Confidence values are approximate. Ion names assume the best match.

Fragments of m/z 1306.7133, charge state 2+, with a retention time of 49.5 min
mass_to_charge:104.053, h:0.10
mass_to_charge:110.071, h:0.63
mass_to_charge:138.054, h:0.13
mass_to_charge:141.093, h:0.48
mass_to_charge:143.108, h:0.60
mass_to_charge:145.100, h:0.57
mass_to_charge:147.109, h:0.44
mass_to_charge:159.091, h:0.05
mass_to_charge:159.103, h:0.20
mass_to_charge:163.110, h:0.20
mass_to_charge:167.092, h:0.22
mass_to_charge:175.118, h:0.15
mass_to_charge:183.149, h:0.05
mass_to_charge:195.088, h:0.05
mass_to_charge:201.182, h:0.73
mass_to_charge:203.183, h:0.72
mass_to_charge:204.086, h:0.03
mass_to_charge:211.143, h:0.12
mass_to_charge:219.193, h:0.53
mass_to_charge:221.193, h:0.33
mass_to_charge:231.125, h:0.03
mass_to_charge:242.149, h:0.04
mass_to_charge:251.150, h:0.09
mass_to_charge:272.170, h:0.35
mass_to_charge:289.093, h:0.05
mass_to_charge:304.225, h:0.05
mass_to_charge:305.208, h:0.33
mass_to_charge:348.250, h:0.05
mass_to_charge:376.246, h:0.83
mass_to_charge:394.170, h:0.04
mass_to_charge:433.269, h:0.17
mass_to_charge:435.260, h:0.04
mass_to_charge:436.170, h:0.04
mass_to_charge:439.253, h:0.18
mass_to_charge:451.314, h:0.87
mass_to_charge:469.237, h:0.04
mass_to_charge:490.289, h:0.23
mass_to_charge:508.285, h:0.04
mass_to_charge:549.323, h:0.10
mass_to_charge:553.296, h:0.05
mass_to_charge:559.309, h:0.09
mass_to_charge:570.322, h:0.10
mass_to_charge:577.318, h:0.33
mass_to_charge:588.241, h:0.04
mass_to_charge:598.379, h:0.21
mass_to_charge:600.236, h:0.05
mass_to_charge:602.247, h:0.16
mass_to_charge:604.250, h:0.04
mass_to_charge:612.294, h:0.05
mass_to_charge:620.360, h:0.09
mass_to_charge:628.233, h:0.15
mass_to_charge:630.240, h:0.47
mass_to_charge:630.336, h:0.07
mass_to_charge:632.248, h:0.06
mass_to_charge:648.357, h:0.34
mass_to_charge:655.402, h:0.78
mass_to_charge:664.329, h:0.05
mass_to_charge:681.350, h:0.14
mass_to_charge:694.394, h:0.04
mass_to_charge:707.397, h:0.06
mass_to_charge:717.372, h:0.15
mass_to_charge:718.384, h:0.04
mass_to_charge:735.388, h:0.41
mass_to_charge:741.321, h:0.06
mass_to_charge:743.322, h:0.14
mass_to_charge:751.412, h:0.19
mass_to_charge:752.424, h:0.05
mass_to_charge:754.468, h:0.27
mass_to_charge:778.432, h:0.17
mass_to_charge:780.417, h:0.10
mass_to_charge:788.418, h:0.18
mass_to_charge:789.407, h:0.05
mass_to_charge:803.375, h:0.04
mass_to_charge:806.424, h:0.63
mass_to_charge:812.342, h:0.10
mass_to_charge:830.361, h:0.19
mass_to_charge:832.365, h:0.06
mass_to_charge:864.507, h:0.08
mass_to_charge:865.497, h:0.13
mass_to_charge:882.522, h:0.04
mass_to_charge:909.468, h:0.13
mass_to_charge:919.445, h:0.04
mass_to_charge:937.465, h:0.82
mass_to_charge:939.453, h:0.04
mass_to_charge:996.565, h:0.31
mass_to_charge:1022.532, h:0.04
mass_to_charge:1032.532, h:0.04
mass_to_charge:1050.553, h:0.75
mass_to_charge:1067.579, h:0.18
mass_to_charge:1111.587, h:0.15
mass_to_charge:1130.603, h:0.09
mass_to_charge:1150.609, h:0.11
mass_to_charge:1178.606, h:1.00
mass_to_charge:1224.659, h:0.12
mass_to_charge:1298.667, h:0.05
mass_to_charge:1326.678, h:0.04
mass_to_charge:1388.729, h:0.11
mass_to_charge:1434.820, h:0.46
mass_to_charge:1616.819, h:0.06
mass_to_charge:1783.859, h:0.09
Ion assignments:
y(1): 451.314
y(2): 598.379
y(3): 655.402
y(4): 754.468
y(5): 882.522
y(6): 996.565
y(7): 1111.587
y(8): 1224.659
y(10): 1434.820
b(1): 376.246
b(2): 433.269
b(3): 490.289
b(4): 577.318
b(5): 648.357
b(6): 735.388
b(7): 806.424
b(8): 937.465
b(9): 1050.553
b(10): 1178.606
b(12): 1388.729
b(14): 1616.819
y(5)-NH3: 865.497
b(4)-H2O: 559.309
b(5)-H2O: 630.336
b(6)-H2O: 717.372
b(7)-H2O: 788.418
b(8)-H2O: 919.445
b(9)-H2O: 1032.532
a(1): 348.250
a(4): 549.323
a(5): 620.360
a(6): 707.397
a(7): 778.432
a(8): 909.468
a(10): 1150.609
int PL-CO: 183.149
int PL: 211.143
int LQ: 242.149
int PLLD: 439.253
int PLLDN: 553.296
int PLLDNQ: 681.350
Imm-M: 104.053
whole tag: 305.208
Candidates: {"[iTRAQ8plex]-AGGSASAMLQPLLDNQVGFK[iTRAQ8plex]": "99%"}
Mods: an iTRAQ 8-plex tag on the N-terminus and an iTRAQ 8-plex tag on K20 | Precursor mass error: -5.1 ppm | Explained intensity: 54% | Bond coverage: 18 of 19 | Order taken from the database: P11-L12

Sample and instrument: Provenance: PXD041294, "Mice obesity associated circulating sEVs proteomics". Sample details: organism: Mus musculus; strain: C57BL/6; material: circulating small extracellular vesicles from blood; extract: ultracentrifugation-purified small extracellular vesicles, tryptic peptides; diet: control diet and high fat diet samples mixed (iTRAQ). The peptides result from digestion with trypsin. Analysis was carried out on Q Exactive.